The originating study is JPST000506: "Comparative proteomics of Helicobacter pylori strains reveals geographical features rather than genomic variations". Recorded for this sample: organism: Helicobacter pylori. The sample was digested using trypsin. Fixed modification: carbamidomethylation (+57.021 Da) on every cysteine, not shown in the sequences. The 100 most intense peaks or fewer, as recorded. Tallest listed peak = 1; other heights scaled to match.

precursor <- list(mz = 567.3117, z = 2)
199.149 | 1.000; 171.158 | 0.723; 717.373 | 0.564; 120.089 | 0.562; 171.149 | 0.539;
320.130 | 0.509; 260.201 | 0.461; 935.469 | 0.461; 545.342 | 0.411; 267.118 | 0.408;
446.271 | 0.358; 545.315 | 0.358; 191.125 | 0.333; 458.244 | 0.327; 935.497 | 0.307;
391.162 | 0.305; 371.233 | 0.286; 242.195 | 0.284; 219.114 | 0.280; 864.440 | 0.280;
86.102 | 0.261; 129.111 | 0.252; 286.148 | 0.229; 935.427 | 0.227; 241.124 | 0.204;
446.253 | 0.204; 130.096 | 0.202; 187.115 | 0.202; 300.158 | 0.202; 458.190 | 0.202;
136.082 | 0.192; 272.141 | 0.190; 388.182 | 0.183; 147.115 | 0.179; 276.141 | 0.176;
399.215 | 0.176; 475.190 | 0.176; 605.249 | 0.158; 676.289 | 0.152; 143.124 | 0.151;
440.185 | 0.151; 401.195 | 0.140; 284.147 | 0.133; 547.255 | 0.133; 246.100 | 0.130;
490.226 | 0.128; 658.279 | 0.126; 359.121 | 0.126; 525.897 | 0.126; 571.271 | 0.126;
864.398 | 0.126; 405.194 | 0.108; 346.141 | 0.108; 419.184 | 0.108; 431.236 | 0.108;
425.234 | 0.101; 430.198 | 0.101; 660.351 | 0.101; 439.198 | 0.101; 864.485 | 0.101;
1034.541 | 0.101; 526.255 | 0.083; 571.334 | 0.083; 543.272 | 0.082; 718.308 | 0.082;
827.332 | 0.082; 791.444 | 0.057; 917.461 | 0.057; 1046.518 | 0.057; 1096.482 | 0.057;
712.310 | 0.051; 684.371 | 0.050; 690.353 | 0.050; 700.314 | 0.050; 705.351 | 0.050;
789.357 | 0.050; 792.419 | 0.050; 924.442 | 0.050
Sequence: VVAFGDVGELK
Chance of being right: 99%
Could also be: none in contention
Chemical formula: C52H84N12O16
Precursor mass error: -3.5 ppm
Share of listed intensity explained: 37%
Cleavages seen: 9 of 10
Measured neutral mass: 1132.609 Da
Stretches of unproven order: G8-E9
Explained peaks:
199.149	b2
717.373	y7
171.149	a2
320.130	FGD internal
260.201	y2
545.342	y5
935.497	y9
391.162	AFGD internal
371.233	y3-18
242.195	a3
864.440	y8
446.253	y4
300.158	GEL internal
147.115	y1
571.271	b6-18
660.351	y6
1034.541	y10
917.461	y9-18